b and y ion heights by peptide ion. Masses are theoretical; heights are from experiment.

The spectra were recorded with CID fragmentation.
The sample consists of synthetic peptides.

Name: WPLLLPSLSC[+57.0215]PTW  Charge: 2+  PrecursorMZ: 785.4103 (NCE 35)
	mz:284.139 int:1 b2
	mz:306.145 int:6 y2
	mz:397.223 int:6 b3
	mz:403.198 int:41 y3
	mz:510.307 int:17 b4
	mz:563.228 int:19 y4
	mz:623.392 int:92 b5
	mz:650.260 int:24 y5
	mz:720.444 int:16 b6
	mz:763.344 int:32 y6
	mz:807.476 int:1 b7
	mz:850.376 int:6 y7
	mz:920.560 int:28 b8
	mz:947.429 int:70 y8
	mz:1007.592 int:26 b9
	mz:1060.513 int:17 y9
	mz:1167.623 int:100 b10
	mz:1173.597 int:7 y10
	mz:1365.724 int:17 b12
	mz:1383.734 int:6 y12

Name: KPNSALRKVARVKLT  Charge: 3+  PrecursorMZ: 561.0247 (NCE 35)
	mz:181.126 int:1 y3^2
	mz:214.119 int:1 b4^2
	mz:226.155 int:1 b2
	mz:233.150 int:1 y2
	mz:306.179 int:1 b6^2
	mz:340.198 int:1 b3
	mz:344.229 int:1 y6^2
	mz:361.245 int:1 y3
	mz:384.230 int:1 b7^2
	mz:393.763 int:1 y7^2
	mz:427.230 int:1 b4
	mz:448.277 int:1 b8^2
	mz:457.811 int:3 y8^2
	mz:460.313 int:1 y4
	mz:497.811 int:3 b9^2
	mz:498.267 int:1 b5
	mz:533.330 int:8 b10^2
	mz:592.404 int:1 y10^2
	mz:611.351 int:1 b6
	mz:611.381 int:1 b11^2
	mz:616.414 int:1 y5
	mz:627.922 int:2 y11^2
	mz:660.915 int:2 b12^2
	mz:671.438 int:5 y12^2
	mz:687.451 int:1 y6
	mz:724.962 int:2 b13^2
	mz:728.460 int:7 y13^2
	mz:767.452 int:1 b7
	mz:776.986 int:100 y14^2
	mz:781.504 int:3 b14^2
	mz:786.520 int:1 y7
	mz:895.547 int:1 b8
	mz:914.615 int:10 y8
	mz:994.616 int:1 b9
	mz:1070.716 int:1 y9
	mz:1183.800 int:1 y10

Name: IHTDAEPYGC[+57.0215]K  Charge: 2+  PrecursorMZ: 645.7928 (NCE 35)
	mz:251.150 int:42 b2
	mz:307.143 int:1 y2
	mz:334.156 int:3 b6^2
	mz:352.198 int:6 b3
	mz:364.165 int:3 y3
	mz:377.165 int:1 y6^2
	mz:464.214 int:1 b8^2
	mz:467.225 int:5 b4
	mz:470.197 int:1 y8^2
	mz:527.228 int:1 y4
	mz:538.262 int:4 b5
	mz:572.740 int:1 b10^2
	mz:589.251 int:41 y10^2
	mz:624.281 int:22 y5
	mz:667.305 int:11 b6
	mz:753.324 int:6 y6
	mz:764.357 int:1 b7
	mz:824.361 int:13 y7
	mz:927.421 int:2 b8
	mz:939.388 int:22 y8
	mz:984.442 int:1 b9
	mz:1040.435 int:100 y9
	mz:1144.473 int:2 b10
	mz:1177.494 int:1 y10

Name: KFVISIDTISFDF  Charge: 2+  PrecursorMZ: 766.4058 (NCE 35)
	mz:276.171 int:3 b2
	mz:281.113 int:17 y2
	mz:375.239 int:7 b3
	mz:402.237 int:1 b7^2
	mz:428.182 int:8 y3
	mz:488.323 int:81 b4
	mz:509.303 int:4 b9^2
	mz:515.214 int:27 y4
	mz:575.355 int:7 b5
	mz:628.298 int:11 y5
	mz:683.866 int:100 b12^2
	mz:688.439 int:44 b6
	mz:729.345 int:11 y6
	mz:803.466 int:9 b7
	mz:844.372 int:20 y7
	mz:904.514 int:9 b8
	mz:957.456 int:5 y8
	mz:1017.598 int:82 b9
	mz:1044.488 int:18 y9
	mz:1104.630 int:21 b10
	mz:1157.573 int:10 y10
	mz:1251.698 int:24 b11
	mz:1256.641 int:1 y11
	mz:1366.725 int:4 b12
	mz:1403.709 int:1 y12

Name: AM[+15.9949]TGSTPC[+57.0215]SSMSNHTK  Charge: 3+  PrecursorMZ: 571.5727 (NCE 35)
	mz:219.080 int:7 b2
	mz:248.160 int:1 y2
	mz:250.135 int:1 y4^2
	mz:320.127 int:3 b3
	mz:359.171 int:2 y6^2
	mz:377.149 int:1 b4
	mz:385.219 int:1 y3
	mz:402.687 int:1 y7^2
	mz:446.203 int:2 y8^2
	mz:464.181 int:2 b5
	mz:499.262 int:9 y4
	mz:526.218 int:4 y9^2
	mz:565.229 int:6 b6
	mz:574.745 int:2 y10^2
	mz:586.294 int:4 y5
	mz:625.269 int:2 y11^2
	mz:668.785 int:5 y12^2
	mz:697.295 int:26 y13^2
	mz:717.335 int:2 y6
	mz:733.279 int:2 b14^2
	mz:747.819 int:100 y14^2
	mz:804.367 int:2 y7
	mz:821.337 int:1 y15^2
	mz:822.312 int:1 b8
	mz:891.399 int:2 y8
	mz:909.344 int:1 b9
	mz:996.376 int:2 b10
	mz:1051.430 int:1 y9
	mz:1148.482 int:1 y10
	mz:1336.562 int:1 y12